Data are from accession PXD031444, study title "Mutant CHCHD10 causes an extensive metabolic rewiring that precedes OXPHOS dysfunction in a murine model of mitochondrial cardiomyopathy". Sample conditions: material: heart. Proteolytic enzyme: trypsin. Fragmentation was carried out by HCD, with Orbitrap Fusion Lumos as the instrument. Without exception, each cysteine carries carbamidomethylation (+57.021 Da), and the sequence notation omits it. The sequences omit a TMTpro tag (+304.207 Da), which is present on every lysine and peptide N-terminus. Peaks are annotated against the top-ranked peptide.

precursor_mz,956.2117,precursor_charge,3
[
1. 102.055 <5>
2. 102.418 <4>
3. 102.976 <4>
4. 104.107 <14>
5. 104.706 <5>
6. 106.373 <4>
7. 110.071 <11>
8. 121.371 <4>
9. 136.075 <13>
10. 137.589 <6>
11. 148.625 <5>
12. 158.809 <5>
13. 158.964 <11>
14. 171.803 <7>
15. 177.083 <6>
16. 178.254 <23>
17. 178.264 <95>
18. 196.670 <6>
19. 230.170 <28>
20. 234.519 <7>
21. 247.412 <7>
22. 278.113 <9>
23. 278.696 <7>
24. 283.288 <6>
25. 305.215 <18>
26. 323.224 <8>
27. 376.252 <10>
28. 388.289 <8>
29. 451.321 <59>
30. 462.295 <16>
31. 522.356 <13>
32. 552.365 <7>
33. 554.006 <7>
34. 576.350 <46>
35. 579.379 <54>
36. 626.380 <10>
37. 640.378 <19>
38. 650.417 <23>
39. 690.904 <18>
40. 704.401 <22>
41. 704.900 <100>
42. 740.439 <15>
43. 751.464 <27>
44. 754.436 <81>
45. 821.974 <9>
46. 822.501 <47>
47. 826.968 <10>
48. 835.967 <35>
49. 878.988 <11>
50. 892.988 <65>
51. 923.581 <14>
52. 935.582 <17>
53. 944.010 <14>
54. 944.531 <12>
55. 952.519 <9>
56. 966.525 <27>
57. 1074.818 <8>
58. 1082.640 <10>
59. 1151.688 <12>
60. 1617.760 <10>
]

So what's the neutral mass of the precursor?
Evaluating 3 × (m/z − 1.00728) gives 2865.613 Da.

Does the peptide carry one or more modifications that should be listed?
Yes. Reportable: deamidation on N5.

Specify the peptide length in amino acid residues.
Peptide length = 18 residues.

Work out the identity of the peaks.
451.321 -> y1; 522.356 -> y2; 579.379 -> y3; 650.417 -> y4; 751.464 -> y5; 822.501 -> y6; 935.582 -> y7; 376.252 -> b1; 923.581 -> b3; 462.295 -> b3++; 1151.688 -> b5; 576.350 -> b5++; 640.378 -> b6++; 704.900 -> b7++; 754.436 -> b8++; 835.967 -> b9++; 892.988 -> b10++; 966.525 -> b11++; 826.968 -> b9-H2O++; 278.113 -> int. YN; 102.055 -> immonium E; 136.075 -> immonium Y; 305.215 -> tag ion

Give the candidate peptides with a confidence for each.
AKDIN[+0.9840]QEVYNFLATAGAK (0.98)

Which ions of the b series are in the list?
b1, b3, b5, b6, b7, b8, b9, b10 and b11.

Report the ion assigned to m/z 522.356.
The m/z 522.356 peak is y2, meaning the last 2 residues (AK), charge 1+.

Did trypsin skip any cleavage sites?
The chain stayed uncut after K2, which makes 1.

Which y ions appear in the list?
y1, y2, y3, y4, y5, y6 and y7.